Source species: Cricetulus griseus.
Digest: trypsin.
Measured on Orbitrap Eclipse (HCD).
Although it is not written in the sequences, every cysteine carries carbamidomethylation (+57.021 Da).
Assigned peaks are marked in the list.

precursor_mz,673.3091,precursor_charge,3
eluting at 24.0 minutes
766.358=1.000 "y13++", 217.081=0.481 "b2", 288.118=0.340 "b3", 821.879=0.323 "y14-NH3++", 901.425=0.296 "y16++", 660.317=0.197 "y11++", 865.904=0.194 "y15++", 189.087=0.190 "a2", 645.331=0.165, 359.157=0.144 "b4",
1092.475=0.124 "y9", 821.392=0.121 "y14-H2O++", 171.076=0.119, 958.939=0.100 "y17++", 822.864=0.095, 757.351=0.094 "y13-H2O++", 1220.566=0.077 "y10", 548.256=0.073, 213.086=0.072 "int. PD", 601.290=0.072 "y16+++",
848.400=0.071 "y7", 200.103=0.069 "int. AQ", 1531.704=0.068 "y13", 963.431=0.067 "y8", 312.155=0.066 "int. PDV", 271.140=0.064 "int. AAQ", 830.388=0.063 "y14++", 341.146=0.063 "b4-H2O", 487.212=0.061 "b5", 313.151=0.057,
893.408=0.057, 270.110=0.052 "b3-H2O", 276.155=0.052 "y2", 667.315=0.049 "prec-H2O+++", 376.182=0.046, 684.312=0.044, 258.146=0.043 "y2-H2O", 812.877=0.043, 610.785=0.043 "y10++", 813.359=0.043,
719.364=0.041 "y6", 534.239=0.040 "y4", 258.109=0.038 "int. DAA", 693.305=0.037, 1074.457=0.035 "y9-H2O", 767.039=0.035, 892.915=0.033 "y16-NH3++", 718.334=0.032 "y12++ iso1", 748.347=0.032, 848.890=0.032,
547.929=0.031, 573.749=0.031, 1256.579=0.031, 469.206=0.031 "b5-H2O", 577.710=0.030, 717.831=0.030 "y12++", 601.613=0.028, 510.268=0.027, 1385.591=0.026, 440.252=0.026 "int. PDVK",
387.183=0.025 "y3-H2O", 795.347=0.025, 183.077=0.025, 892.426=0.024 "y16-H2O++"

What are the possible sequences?
TDAAQPDVKEDEGKEEEK (prob. 99%)